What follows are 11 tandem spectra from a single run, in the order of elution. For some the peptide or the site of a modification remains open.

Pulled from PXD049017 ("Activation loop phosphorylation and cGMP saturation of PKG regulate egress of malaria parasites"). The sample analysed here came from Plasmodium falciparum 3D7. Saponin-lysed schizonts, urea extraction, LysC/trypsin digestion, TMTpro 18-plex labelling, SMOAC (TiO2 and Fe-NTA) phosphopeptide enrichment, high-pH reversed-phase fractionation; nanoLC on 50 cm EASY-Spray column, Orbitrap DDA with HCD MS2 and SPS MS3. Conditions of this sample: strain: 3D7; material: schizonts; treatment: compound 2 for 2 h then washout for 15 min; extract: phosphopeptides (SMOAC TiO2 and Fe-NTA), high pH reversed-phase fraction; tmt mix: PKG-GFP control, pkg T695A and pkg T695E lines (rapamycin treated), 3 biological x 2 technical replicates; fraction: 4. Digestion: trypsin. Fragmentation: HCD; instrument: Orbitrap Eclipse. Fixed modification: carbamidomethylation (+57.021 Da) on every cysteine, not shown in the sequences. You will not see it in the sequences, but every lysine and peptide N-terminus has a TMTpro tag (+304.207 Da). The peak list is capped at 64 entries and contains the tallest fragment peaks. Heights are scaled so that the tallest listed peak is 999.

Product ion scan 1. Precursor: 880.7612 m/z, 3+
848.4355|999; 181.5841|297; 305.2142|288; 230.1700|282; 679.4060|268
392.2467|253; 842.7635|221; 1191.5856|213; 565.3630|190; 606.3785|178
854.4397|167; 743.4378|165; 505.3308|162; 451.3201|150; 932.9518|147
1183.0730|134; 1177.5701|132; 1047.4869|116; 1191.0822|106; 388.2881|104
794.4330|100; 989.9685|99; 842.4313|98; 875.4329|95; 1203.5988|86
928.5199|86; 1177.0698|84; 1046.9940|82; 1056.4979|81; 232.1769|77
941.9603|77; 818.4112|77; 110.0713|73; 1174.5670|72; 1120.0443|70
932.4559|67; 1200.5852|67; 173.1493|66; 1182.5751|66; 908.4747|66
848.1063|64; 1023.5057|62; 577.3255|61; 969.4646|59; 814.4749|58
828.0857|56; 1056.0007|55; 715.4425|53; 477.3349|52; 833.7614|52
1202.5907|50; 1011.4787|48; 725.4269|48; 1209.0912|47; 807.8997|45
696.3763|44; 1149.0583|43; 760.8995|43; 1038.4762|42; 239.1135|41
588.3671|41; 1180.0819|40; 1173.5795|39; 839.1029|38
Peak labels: 110.0713 -> immonium H; 305.2142 -> whole tag; 392.2467 -> b1; 451.3201 -> y1; 477.3349 -> a2; 505.3308 -> b2; 565.3630 -> y2; 577.3255 -> b8-98^2; 588.3671 -> b3-18; 606.3785 -> b3; 679.4060 -> y3; 696.3763 -> b10-98^2; 715.4425 -> a4; 725.4269 -> b4-18; 743.4378 -> b4; 760.8995 -> b11-98^2; 794.4330 -> y4; 807.8997 -> y11-98^2; 814.4749 -> b5; 848.1063 -> parent-98^3; 908.4747 -> y5; 928.5199 -> b6; 932.4559 -> b14-98^2; 932.9518 -> b14-98^2 M+1
Shortlist:
1. SLTHANS(+79.97)RTHENNDNNK	90%
2. SLTHANSRT(+79.97)HENNDNNK	10%
Same sequence; the site is what is uncertain.
Modifications: phosphorylation on S7 | Chemical formula: C92[13C]14H173N32[15N]4O40P | Calculated monoisotopic mass: 2639.2699 Da | Precursor mass error: -3.1 ppm | Backbone bonds with an ion: 11 of 16 | Source protein: Protein CINCH (PF3D7_0407800, Q9U0K8) | Order not shown by the fragments: S7-N12

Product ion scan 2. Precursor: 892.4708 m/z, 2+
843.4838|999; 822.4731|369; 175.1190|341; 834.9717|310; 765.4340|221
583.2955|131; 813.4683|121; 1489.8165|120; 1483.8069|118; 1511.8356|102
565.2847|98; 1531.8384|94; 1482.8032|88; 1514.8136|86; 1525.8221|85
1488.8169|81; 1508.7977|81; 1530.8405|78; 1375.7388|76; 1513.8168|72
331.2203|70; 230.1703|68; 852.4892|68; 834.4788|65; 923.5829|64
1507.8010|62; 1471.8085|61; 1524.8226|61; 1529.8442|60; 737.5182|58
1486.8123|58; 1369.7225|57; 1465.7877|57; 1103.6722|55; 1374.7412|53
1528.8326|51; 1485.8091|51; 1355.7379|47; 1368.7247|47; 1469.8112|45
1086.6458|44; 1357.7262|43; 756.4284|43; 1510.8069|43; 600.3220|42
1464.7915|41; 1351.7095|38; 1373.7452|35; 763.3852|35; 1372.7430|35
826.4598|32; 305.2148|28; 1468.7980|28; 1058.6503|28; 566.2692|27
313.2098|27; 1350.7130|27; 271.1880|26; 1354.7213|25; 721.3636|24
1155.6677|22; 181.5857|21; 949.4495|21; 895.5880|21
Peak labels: 175.1190 -> y1; 305.2148 -> whole tag; 313.2098 -> y2-18; 331.2203 -> y2; 600.3220 -> y5-98; 737.5182 -> b1; 756.4284 -> b8-98^2; 763.3852 -> y6-98; 843.4838 -> parent-98^2; 895.5880 -> a3; 923.5829 -> b3; 949.4495 -> y8-98; 1058.6503 -> a4; 1086.6458 -> b4; 1155.6677 -> b5-98; 1355.7379 -> b7-98; 1511.8356 -> b8-98
Shortlist:
1. KGEYS(+79.97)AERR	99%
Modifications: phosphorylation on S5 | Chemical formula: C61[13C]14H125N18[15N]4O25P | Calculated monoisotopic mass: 1782.9275 Da | Precursor mass error: -0.3 ppm | Backbone bonds with an ion: 5 of 8 | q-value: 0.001 | Source protein: RNA-binding protein, putative (PF3D7_1004400, Q8IJZ3) | Order not shown by the fragments: G2-E3, S5-E7

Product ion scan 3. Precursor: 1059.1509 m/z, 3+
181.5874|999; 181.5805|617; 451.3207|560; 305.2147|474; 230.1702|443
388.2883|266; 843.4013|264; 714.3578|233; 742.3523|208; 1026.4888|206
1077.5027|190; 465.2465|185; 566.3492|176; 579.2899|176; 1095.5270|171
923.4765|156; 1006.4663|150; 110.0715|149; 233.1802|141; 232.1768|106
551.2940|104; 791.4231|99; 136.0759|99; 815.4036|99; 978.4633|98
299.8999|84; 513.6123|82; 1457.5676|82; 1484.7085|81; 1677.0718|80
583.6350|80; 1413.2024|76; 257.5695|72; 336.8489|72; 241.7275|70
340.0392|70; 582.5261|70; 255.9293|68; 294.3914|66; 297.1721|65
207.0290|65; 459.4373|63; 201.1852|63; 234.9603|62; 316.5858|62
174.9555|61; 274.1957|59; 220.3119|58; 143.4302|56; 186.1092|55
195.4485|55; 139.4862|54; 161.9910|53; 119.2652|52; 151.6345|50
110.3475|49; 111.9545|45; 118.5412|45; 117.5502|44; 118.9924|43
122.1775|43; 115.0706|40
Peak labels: 136.0759 -> immonium Y; 305.2147 -> whole tag; 451.3207 -> y1; 465.2465 -> b1; 551.2940 -> a2; 566.3492 -> y2; 579.2899 -> b2; 714.3578 -> a3; 742.3523 -> b3; 791.4231 -> y4-18; 815.4036 -> a4; 843.4013 -> b4; 923.4765 -> y5; 1006.4663 -> b5; 1026.4888 -> parent-98^3; 1077.5027 -> b6; 1095.5270 -> y7
Shortlist:
1. CNYTYASS(+79.97)DSKDGDNQDDK	40%
2. CNYTYASSDS(+79.97)KDGDNQDDK	35%
3. CNYTYAS(+79.97)SDSKDGDNQDDK	25%
Same sequence; the site is what is uncertain.
Source protein: Oxidation resistance protein 1 (PF3D7_1344100, C0H5G9)

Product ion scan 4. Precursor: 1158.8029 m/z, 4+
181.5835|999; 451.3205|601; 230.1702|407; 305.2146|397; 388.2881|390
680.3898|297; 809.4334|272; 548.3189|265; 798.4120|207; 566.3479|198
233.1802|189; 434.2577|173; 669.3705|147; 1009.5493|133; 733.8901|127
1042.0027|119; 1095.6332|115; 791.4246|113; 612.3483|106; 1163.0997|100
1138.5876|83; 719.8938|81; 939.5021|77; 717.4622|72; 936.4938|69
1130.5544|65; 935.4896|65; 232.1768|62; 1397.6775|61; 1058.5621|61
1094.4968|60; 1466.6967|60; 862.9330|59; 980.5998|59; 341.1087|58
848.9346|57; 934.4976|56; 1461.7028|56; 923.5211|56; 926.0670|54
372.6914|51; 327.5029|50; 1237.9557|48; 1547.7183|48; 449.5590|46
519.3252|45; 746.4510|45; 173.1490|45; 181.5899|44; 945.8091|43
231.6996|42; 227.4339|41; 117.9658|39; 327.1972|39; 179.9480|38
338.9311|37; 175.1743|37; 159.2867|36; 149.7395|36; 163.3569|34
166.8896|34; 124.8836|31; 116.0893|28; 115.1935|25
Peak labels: 305.2146 -> whole tag; 434.2577 -> b1; 451.3205 -> y1; 548.3189 -> b4^2; 566.3479 -> y2; 612.3483 -> b5^2; 669.3705 -> b6^2; 680.3898 -> y3; 733.8901 -> b7^2; 791.4246 -> y4-18; 798.4120 -> b8^2; 809.4334 -> y4; 862.9330 -> b9^2; 980.5998 -> b3; 1009.5493 -> y6; 1095.6332 -> b4; 1138.5876 -> y7
Shortlist:
1. EKNDQNEEEQNDEPTNKNS(+79.97)EEESIENDK	70%
2. EKNDQNEEEQNDEPT(+79.97)NKNSEEESIENDK	30%
Same sequence; the site is what is uncertain.
Source protein: Uncharacterized protein (PF3D7_0530000, Q8I3G7)

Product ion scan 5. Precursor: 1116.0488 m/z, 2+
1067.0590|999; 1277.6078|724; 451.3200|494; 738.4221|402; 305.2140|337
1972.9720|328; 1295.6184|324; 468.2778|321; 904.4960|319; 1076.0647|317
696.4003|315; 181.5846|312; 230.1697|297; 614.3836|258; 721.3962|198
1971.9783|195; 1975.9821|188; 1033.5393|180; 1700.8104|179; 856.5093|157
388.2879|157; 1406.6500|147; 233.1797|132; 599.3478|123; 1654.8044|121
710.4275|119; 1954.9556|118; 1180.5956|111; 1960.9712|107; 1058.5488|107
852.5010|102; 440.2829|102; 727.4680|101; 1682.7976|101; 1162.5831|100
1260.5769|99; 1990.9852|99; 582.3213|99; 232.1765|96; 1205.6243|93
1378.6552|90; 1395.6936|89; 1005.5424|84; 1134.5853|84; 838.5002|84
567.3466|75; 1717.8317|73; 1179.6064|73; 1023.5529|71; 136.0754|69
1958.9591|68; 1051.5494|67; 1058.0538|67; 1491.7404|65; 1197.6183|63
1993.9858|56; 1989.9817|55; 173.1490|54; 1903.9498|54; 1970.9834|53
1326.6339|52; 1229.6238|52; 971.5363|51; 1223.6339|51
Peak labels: 136.0754 -> immonium Y; 305.2140 -> whole tag; 440.2829 -> a1; 451.3200 -> y1; 468.2778 -> b1; 582.3213 -> b2; 614.3836 -> y2; 710.4275 -> a3; 721.3962 -> b3-17; 727.4680 -> y3; 738.4221 -> b3; 838.5002 -> y4-18; 856.5093 -> y4; 904.4960 -> b5-98; 971.5363 -> y5; 1033.5393 -> b6-98; 1067.0590 -> parent-98^2; 1162.5831 -> b7-98; 1229.6238 -> y7; 1277.6078 -> b8-98; 1395.6936 -> y9-98; 1406.6500 -> b9-98; 1682.7976 -> b11-98
Shortlist:
1. YNRPS(+79.97)EEDELYK	99%
Modifications: phosphorylation on S5 | Chemical formula: C83[13C]14H150N19[15N]4O34P | Calculated monoisotopic mass: 2230.0804 Da | Precursor mass error: +1.2 ppm | Backbone bonds with an ion: 9 of 11 | Source protein: Pre-mRNA-splicing factor 38B, putative (PF3D7_1407300, Q8IM21) | Order not shown by the fragments: P4-S5

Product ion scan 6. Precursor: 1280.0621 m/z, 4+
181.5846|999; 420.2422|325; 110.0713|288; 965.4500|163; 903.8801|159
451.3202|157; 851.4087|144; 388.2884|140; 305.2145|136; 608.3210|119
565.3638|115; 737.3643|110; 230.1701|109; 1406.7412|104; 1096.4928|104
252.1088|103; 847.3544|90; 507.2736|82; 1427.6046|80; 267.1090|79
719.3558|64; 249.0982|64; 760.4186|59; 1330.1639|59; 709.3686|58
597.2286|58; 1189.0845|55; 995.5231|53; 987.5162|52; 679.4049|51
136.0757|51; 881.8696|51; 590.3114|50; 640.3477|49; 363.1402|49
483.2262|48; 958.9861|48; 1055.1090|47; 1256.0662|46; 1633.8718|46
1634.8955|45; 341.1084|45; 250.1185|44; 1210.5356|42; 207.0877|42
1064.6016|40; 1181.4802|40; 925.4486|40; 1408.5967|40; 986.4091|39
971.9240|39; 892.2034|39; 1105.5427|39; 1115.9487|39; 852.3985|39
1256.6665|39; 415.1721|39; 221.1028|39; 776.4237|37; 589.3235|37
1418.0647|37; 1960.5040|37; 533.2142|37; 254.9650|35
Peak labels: 110.0713 -> immonium H; 136.0757 -> immonium Y; 249.0982 -> int(EH-18); 252.1088 -> int(HN); 267.1090 -> int(EH); 305.2145 -> whole tag; 415.1721 -> int(HNY); 420.2422 -> b1; 451.3202 -> y1; 507.2736 -> b2; 565.3638 -> y2; 589.3235 -> y7^2; 590.3114 -> b3-18; 608.3210 -> b3; 679.4049 -> y3; 709.3686 -> a4; 719.3558 -> b4-18; 737.3643 -> b4; 760.4186 -> y10^2; 776.4237 -> y4-17; 851.4087 -> b5; 903.8801 -> b13^2; 965.4500 -> b6; 995.5231 -> y14^2; 1096.4928 -> b7; 1210.5356 -> b8; 1330.1639 -> y21-98^2; 1406.7412 -> y9; 1408.5967 -> b10-18; 1633.8718 -> y11
Shortlist:
1. DSTENNMNTDEHNYYNNGNIS(+79.97)SNDLENNIQTNNRNNNK	40%
2. DSTENNMNTDEHNYYNNGNISS(+79.97)NDLENNIQTNNRNNNK	40%
3. DSTENNMNTDEHNY(+79.97)YNNGNISSNDLENNIQTNNRNNNK	5%
Same sequence; the site is what is uncertain.
Source protein: Novel putative transporter 1, putative (PF3D7_0104800, Q8I291)

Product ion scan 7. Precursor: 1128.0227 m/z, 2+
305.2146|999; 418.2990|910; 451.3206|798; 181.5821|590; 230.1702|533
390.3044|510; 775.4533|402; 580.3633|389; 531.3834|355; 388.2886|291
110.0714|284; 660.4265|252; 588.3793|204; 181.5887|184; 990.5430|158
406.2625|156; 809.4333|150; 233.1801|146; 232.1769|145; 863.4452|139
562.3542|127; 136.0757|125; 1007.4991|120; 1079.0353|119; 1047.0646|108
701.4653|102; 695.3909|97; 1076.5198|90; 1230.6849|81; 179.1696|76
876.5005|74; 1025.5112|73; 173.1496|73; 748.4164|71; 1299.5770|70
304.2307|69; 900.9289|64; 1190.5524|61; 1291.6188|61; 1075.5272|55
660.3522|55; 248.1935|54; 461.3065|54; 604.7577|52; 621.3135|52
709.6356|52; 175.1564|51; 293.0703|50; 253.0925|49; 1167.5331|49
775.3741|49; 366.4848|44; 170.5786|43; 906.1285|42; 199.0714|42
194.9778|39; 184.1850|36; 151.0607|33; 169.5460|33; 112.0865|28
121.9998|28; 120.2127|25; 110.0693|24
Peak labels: 305.2146 -> whole tag; 390.3044 -> a1; 418.2990 -> b1; 451.3206 -> y1; 531.3834 -> b2; 562.3542 -> y2-18; 580.3633 -> y2; 660.4265 -> b3; 695.3909 -> y3; 775.4533 -> b4; 809.4333 -> y4; 876.5005 -> b5; 990.5430 -> b6; 1007.4991 -> y6-98; 1079.0353 -> parent-98^2; 1167.5331 -> y7-98
Shortlist:
1. ILEDTNCS(+79.97)ENDEK	98%
Modifications: phosphorylation on S8 | Chemical formula: C77[13C]14H150N19[15N]4O38PS | Calculated monoisotopic mass: 2254.0322 Da | Precursor mass error: -0.6 ppm | Backbone bonds with an ion: 10 of 12 | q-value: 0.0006 | Source protein: Uncharacterized protein (PF3D7_1457900, Q8IKQ1) | Order not shown by the fragments: C7-E9

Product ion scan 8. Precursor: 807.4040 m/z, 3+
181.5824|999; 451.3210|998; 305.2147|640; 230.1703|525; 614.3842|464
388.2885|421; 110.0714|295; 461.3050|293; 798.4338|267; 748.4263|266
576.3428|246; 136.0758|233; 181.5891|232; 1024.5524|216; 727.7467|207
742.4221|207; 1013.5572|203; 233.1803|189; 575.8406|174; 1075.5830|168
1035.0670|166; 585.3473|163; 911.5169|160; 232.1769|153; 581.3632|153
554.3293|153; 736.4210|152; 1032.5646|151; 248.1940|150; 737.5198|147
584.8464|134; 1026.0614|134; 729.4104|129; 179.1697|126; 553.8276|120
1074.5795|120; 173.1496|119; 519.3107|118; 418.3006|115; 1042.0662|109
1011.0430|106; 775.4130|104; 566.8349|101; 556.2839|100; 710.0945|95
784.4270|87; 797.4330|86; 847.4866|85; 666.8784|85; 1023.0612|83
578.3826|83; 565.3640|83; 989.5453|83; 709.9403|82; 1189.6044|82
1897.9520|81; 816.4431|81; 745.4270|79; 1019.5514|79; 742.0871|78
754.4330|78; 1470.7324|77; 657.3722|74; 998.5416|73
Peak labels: 136.0758 -> immonium Y; 305.2147 -> whole tag; 451.3210 -> y1; 461.3050 -> b3-98^2; 575.8406 -> b5-98^2; 576.3428 -> b5-98^2 M+1; 614.3842 -> y2; 657.3722 -> b6-98^2; 729.4104 -> y3; 737.5198 -> b1; 798.4338 -> y4-98; 911.5169 -> y5-98; 1074.5795 -> y6-98; 1189.6044 -> y7-98
Shortlist:
1. KTT(+79.97)NDYLS(+79.97)DYK	75%
2. KT(+79.97)TNDYLS(+79.97)DYK	25%
Same sequence; the site is what is uncertain.
Source protein: Uncharacterized protein (PF3D7_1138700, Q8IHX8)

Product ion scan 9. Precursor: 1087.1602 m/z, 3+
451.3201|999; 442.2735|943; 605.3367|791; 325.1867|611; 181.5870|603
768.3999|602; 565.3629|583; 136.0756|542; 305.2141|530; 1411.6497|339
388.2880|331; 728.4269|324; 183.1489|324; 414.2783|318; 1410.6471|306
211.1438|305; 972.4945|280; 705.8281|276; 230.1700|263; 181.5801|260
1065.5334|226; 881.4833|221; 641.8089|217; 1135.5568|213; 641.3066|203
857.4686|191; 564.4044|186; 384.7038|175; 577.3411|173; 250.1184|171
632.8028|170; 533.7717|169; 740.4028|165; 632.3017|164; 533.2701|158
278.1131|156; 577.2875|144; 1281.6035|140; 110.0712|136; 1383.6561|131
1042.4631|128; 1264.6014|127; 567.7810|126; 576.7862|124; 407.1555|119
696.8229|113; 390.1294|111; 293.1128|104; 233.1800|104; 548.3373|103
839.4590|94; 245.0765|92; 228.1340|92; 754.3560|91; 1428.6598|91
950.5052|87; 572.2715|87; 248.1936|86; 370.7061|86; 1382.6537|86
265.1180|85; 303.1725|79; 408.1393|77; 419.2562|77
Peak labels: 110.0712 -> immonium H; 136.0756 -> immonium Y; 183.1489 -> int(PL-28); 211.1438 -> int(PL); 228.1340 -> int(LN); 245.0765 -> int(DE); 250.1184 -> int(NY-28); 265.1180 -> int(YE-28); 278.1131 -> int(NY); 293.1128 -> int(YE); 303.1725 -> b2^2; 305.2141 -> whole tag; 325.1867 -> int(PLN); 384.7038 -> b3^2; 390.1294 -> int(EYD-18); 407.1555 -> int(NYE); 408.1393 -> int(EYD); 414.2783 -> a1; 442.2735 -> b1; 451.3201 -> y1; 533.2701 -> b6-98^2; 533.7717 -> b6-98^2 M+1; 548.3373 -> y2-17; 565.3629 -> y2; 576.7862 -> b7-98^2; 577.2875 -> b7-98^2 M+1; 577.3411 -> a2; 605.3367 -> b2; 632.8028 -> y7^2; 641.3066 -> b8-98^2; 641.8089 -> b8-98^2 M+1; 705.8281 -> b9-98^2; 728.4269 -> y3; 740.4028 -> a3; 754.3560 -> b10-98^2; 768.3999 -> b3; 839.4590 -> y4-18; 857.4686 -> y4; 881.4833 -> b4; 950.5052 -> b5-98; 972.4945 -> y5; 1065.5334 -> b6-98; 1135.5568 -> y6; 1264.6014 -> y7; 1281.6035 -> b8-98; 1410.6471 -> b9-98; 1411.6497 -> b9-98 M+1
Shortlist:
1. HYYLS(+79.97)DSEEPLNYEYDEYNK	95%
2. HYYLSDS(+79.97)EEPLNYEYDEYNK	5%
Same sequence; the site is what is uncertain.
Modifications: phosphorylation on S5 | Chemical formula: C132[13C]14H206N27[15N]4O51P | Calculated monoisotopic mass: 3258.4568 Da | Precursor mass error: +0.6 ppm | Backbone bonds with an ion: 11 of 19 | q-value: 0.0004 | Source protein: Rad4 beta-hairpin domain-containing protein (PF3D7_1432600, Q8ILD6) | Order not shown by the fragments: S5-Y13

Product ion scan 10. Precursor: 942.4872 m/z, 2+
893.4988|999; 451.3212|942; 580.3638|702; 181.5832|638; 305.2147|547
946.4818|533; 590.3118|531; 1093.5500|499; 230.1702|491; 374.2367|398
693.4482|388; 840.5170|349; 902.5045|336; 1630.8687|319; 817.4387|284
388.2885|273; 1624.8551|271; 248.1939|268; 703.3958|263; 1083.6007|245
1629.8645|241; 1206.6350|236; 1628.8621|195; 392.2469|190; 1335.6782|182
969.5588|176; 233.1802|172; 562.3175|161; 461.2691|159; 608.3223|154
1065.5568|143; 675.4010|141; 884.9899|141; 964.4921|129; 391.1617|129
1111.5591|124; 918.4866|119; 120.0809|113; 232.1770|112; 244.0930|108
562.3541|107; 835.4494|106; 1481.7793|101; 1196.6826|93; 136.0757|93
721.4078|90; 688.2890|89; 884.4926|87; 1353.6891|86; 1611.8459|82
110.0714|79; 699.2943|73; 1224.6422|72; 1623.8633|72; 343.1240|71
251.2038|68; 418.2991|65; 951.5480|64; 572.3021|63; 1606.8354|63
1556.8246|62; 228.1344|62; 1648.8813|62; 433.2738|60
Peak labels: 120.0809 -> immonium F; 228.1344 -> int(IN); 244.0930 -> int(NE); 305.2147 -> whole tag; 391.1617 -> int(NEF); 392.2469 -> b1; 451.3212 -> y1; 461.2691 -> b2-98; 562.3541 -> y2-18; 580.3638 -> y2; 590.3118 -> b3-98; 688.2890 -> b3; 693.4482 -> y3; 703.3958 -> b4-98; 817.4387 -> b5-98; 840.5170 -> y4; 893.4988 -> parent-98^2; 946.4818 -> b6-98; 951.5480 -> y5-18; 969.5588 -> y5; 1083.6007 -> y6; 1093.5500 -> b7-98; 1196.6826 -> y7; 1206.6350 -> b8-98; 1335.6782 -> b9-98
Shortlist:
1. SS(+79.97)EINEFIEK	75%
2. S(+79.97)SEINEFIEK	20%
Same sequence; the site is what is uncertain.
Source protein: Trs120/TRAPPC9 first Ig-like domain-containing protein (PF3D7_0719900, Q8IBQ3)

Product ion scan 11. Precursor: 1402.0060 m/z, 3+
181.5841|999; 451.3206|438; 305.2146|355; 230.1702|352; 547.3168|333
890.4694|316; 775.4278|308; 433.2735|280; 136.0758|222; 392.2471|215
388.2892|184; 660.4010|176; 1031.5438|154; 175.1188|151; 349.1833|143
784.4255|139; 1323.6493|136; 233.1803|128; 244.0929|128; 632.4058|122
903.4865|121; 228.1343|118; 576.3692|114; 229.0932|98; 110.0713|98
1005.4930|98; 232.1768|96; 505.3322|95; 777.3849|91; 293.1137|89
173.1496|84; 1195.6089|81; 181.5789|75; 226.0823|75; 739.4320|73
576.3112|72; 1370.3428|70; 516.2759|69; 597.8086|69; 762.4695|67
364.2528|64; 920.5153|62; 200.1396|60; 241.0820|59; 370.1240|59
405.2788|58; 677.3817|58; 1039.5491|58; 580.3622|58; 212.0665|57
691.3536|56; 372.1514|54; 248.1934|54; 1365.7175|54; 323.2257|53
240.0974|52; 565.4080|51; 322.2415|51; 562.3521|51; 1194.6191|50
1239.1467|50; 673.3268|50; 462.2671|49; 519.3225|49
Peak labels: 136.0758 -> immonium Y; 175.1188 -> y1; 305.2146 -> whole tag; 349.1833 -> y3; 372.1514 -> int(DQQ); 405.2788 -> a1; 433.2735 -> b1; 462.2671 -> y4; 519.3225 -> a2; 547.3168 -> b2; 576.3112 -> y5; 632.4058 -> a3; 660.4010 -> b3; 673.3268 -> y6-17; 677.3817 -> int(DKE); 775.4278 -> b4; 777.3849 -> y7; 890.4694 -> y8; 903.4865 -> b5; 1005.4930 -> y9; 1031.5438 -> b6; 1194.6191 -> b7; 1323.6493 -> b8
Shortlist:
1. QNIDQQYEINNS(+79.97)YDVISNDKEDISNNLSSR	45%
2. QNIDQQYEINNSYDVIS(+79.97)NDKEDISNNLSSR	35%
3. QNIDQQYEINNSY(+79.97)DVISNDKEDISNNLSSR	20%
Same sequence; the site is what is uncertain.
Source protein: Basal complex transmembrane protein 2 (PF3D7_0704100, C0H4K4)